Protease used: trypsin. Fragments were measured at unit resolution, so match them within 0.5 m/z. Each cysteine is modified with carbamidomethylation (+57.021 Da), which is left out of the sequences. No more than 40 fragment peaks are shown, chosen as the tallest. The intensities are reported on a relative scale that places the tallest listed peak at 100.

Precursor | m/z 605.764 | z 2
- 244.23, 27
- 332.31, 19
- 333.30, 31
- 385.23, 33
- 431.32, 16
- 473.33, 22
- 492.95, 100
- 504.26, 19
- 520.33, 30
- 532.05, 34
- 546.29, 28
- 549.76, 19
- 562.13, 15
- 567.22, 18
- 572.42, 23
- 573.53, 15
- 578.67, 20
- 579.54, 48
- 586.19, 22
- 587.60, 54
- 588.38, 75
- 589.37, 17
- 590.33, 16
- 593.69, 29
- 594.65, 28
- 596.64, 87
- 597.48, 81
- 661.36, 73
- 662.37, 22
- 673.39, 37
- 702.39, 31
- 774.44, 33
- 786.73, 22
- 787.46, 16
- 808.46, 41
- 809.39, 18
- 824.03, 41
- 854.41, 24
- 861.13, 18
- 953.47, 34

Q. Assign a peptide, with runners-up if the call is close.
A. {"ESADFDDVNAK": "confident, 99%"}

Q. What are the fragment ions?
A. 332.31 = y3, 385.23 = b4-H2O, 431.32 = y4, 546.29 = y5, 596.64 = p-H2O^2, 661.36 = y6, 662.37 = y6+i, 808.46 = y7, 809.39 = y7+i